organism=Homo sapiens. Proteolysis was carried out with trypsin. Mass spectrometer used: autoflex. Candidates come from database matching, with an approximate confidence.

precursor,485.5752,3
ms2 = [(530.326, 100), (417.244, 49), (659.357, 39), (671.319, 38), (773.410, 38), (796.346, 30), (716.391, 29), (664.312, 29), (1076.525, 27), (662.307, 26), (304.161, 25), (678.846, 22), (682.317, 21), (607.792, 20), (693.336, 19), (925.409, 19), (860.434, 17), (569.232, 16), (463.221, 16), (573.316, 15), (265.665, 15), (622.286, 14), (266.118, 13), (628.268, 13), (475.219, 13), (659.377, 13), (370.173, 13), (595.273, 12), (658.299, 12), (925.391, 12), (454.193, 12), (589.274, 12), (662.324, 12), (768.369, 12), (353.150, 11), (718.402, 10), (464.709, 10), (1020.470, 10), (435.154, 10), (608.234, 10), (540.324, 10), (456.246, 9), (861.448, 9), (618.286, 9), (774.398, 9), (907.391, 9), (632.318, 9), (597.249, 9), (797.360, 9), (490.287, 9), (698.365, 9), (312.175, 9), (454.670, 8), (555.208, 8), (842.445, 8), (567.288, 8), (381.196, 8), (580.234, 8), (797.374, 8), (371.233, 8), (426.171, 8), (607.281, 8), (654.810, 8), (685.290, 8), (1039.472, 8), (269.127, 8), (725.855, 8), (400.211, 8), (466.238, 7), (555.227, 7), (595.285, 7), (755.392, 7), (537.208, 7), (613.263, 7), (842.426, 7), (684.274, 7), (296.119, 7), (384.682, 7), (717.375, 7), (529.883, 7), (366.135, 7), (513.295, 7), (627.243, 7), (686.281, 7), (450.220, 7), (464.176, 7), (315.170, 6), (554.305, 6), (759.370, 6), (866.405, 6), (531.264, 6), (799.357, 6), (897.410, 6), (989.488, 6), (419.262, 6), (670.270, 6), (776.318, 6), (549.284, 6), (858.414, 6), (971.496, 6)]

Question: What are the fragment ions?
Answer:
- 304.161: y2
- 417.244: y3
- 530.326: y4
- 265.665: y4++
- 659.377: y5
- 716.391: y6
- 773.410: y7
- 860.434: y8
- 989.488: y9
- 1076.525: y10
- 671.319: y13++
- 466.238: b5
- 595.285: b6
- 682.317: b7
- 370.173: b8++
- 796.346: b9
- 925.409: b10
- 513.295: y4-NH3
- 755.392: y7-H2O
- 842.445: y8-H2O
- 971.496: y9-H2O
- 662.324: y13-H2O++
- 664.312: b7-H2O
- 907.391: b10-H2O
- 454.193: b10-H2O++
- 1020.470: b11-H2O
- 567.288: b12-H2O++

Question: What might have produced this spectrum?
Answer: LAGHSESGGELIER (confidence 99%)

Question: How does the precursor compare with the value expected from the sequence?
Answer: The theoretical value, m/z 485.5793, yields a relative error of -8.5 ppm.

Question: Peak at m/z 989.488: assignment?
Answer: The peak at m/z 989.488 is the ion y9, which here means the last 9 residues (ESGGELIER), charge 1+.

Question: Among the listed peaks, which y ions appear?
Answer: y2, y3, y4, y5, y6, y7, y8, y9, y10 and y13.

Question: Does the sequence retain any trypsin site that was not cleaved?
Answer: Count: 0.